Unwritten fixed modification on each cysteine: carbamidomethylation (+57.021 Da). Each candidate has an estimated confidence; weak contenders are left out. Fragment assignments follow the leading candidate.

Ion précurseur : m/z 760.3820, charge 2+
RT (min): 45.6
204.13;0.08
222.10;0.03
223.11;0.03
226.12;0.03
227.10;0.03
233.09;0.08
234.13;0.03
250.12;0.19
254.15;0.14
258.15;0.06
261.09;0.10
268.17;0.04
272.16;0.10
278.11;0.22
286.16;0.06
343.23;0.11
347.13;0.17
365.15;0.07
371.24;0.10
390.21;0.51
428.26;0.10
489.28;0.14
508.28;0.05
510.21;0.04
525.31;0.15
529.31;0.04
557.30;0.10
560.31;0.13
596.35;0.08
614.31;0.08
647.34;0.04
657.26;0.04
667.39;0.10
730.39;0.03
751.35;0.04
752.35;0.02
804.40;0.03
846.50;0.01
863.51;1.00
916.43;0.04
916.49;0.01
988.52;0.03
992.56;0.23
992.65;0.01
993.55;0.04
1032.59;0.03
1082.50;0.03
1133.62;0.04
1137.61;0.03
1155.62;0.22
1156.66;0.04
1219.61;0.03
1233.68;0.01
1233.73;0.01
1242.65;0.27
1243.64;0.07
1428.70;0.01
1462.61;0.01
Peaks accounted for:
mz,ion
371.24,y3
428.26,y4
525.31,y5
596.35,y6
667.39,y7
863.51,y9
992.56,y10
1155.62,y11
1242.65,y12
278.11,b2
365.15,b3
657.26,b5
846.50,y9-17
1137.61,y11-18
261.09,b2-17
347.13,b3-18
510.21,b4-18
250.12,a2
Rank 1: NYSYEPVAAPGPVR, 99%
PTMs: none; Calculated monoisotopic mass: 1518.7467 Da; Precursor mass error: +1.8 ppm; Explained intensity: 56%; Backbone bonds with an ion: 9 of 13; Source protein: LIM and SH3 domain protein 1 (LOC110538141, A0A8K9V9E3); Protein's organism: Oncorhynchus mykiss; Stretches of unproven order: N1-Y2, P6-V7, P12-R14

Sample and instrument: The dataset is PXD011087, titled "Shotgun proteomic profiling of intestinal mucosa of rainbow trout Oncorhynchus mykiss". Species: Oncorhynchus mykiss. Recorded for this sample: material: posterior intestinal mucosa; treatment: mock exposure (sterile tryptic soya broth); time: 3 days post exposure; extract: FASP tryptic digest. The enzyme used for digestion was trypsin. The instrument in this experiment was TripleTOF 5600.